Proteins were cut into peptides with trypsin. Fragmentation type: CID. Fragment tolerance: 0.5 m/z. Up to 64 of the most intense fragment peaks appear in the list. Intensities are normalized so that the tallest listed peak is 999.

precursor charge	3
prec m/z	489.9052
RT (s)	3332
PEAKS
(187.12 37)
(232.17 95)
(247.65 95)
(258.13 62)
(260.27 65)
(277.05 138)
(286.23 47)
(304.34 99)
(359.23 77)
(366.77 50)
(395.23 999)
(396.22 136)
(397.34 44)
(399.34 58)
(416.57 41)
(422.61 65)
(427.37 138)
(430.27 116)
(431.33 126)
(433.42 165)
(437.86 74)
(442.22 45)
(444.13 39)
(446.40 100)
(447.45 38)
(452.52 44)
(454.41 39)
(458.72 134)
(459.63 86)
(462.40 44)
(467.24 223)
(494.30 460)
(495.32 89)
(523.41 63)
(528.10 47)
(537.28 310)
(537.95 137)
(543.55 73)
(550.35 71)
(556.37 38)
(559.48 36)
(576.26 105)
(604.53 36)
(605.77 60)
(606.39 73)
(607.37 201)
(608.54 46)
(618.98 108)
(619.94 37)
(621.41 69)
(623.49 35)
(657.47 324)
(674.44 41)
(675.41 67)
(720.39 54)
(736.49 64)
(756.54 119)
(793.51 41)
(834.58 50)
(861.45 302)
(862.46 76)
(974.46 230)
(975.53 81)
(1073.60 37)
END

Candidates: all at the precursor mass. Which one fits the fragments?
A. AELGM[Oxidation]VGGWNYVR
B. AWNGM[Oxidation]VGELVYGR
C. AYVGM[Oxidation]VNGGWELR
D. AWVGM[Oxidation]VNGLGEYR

B, that is, AWNGM[Oxidation]VGELVYGR. Totals of matched b and y ions: 2 for A, 17 for B, 3 for C and 6 for D.

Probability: 99%
Peak assignments: y2 232.17 | y4++ 247.65 | b2 258.13 | y5++ 304.34 | b7++ 366.77 | y3 395.23 | y3 13C 396.22 | b8++ 431.33 | y4 494.30 | y4 13C 495.32 | b10++ 537.28 | b5 576.26 | y11++ 605.77 | y5 607.37 | y5 13C 608.54 | b11++ 618.98 | b6 675.41 | y6 736.49 | y7 793.51 | b8 861.45 | b8 13C 862.46 | b9 974.46 | b9 13C 975.53 | b10 1073.60